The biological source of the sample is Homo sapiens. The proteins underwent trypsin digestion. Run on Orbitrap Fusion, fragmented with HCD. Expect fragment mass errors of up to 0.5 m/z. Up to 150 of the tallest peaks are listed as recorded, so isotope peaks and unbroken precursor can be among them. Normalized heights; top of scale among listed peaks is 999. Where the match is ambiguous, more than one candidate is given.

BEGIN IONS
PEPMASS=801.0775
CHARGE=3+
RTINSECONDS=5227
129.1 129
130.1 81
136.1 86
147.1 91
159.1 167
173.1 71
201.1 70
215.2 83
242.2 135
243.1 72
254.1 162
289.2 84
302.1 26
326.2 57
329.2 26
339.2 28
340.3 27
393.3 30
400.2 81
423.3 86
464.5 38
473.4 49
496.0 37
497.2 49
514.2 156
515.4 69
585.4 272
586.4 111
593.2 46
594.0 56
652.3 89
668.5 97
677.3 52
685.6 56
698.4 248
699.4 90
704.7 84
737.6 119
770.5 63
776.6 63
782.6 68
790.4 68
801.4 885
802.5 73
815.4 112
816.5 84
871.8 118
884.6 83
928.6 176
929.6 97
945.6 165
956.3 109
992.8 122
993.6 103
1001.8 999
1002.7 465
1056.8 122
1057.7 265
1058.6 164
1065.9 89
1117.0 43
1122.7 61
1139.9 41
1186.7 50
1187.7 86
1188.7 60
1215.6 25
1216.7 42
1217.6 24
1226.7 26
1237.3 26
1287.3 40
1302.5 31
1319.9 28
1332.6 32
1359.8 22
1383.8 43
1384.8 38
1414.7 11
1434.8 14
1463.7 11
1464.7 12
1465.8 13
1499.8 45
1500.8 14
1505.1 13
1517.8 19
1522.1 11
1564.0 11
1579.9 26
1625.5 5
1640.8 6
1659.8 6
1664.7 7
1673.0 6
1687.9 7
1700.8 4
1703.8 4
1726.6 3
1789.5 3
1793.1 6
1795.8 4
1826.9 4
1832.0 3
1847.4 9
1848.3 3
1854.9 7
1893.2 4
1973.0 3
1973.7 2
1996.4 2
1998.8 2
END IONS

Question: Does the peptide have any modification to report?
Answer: None to report.

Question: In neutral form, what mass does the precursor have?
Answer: 2400.211 Da, obtained as 3 × (m/z − 1.00728).

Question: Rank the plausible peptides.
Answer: ASLQPGMRDIFKELYNDYLK (99%)

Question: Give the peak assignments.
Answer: y1 at 147.1, y3 at 423.3, y5 at 652.3, y6 at 815.4, y7 at 928.6, y8 at 1057.7, y10 at 1332.6, y16 2+ at 1001.8, y17 2+ at 1065.9, b2 at 159.1, b4 at 400.2, b5 at 497.2, b7 at 685.6, b9 at 956.3, b11 at 1216.7, b13 2+ at 737.6, y1-H2O at 129.1, y2-H2O at 242.2, y17-H2O 2+ at 1056.8, b3-H2O at 254.1, b7-NH3 or y16 3+ at 668.5, y16-H2O 2+ or y16-NH3 2+ at 992.8, imm(Y) at 136.1, y7 isotope at 929.6, y8 isotope at 1058.6, b11 isotope at 1217.6

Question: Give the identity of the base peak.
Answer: m/z 1001.8 is identified as y16 2+, representing the last 16 residues (PGMRDIFKELYNDYLK), charge 2+.

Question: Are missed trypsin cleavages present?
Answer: 2, located after R8 and K12.

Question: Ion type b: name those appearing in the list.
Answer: b2, b4, b5, b7, b9, b11 and b13.